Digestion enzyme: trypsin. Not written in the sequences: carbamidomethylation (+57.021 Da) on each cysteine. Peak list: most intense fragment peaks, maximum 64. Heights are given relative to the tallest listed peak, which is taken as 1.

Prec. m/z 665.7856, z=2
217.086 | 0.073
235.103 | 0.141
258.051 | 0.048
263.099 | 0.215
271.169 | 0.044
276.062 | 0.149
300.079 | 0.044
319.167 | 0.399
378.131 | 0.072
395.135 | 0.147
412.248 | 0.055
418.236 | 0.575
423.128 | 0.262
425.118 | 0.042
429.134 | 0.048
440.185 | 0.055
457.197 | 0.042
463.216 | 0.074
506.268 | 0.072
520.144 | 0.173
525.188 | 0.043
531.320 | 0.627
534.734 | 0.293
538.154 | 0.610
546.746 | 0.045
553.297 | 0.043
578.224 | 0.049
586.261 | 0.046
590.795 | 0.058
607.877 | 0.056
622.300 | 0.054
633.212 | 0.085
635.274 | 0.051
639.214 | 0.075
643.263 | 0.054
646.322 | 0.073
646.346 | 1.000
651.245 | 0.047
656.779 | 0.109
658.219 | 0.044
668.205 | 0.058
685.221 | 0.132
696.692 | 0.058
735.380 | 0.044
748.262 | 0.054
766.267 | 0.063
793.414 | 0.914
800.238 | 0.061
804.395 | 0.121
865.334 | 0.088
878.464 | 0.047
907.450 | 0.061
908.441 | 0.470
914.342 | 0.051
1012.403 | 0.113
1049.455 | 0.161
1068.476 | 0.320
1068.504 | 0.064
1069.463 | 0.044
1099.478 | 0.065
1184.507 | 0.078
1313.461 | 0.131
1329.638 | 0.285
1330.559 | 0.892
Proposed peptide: FDCDFDLVSGR - 98%
Modifications: only the fixed ones; Chemical formula: C57H83N15O20S; Monoisotopic mass: 1329.5660 Da; Mass error: -7.0 ppm; Matched intensity: 72%; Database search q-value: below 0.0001; Measured neutral mass: 1329.557 Da; Order not fixed by the main ion series: F1-D2, S9-R11
Fragment assignments: a(2) = 235.103 | b(2) = 263.099 | DC internal = 276.062 | y(3) = 319.167 | a(3) = 395.135 | y(4) = 418.236 | b(3) = 423.128 | b(4)-H2O = 520.144 | y(5) = 531.320 | y(9)²⁺ = 534.734 | b(4) = 538.154 | y(6) = 646.346 | precursor-H2O²⁺ = 656.779 | b(5) = 685.221 | y(7) = 793.414 | b(6) = 800.238 | y(8) = 908.441 | b(8) = 1012.403 | y(9) = 1068.476 | precursor = 1330.559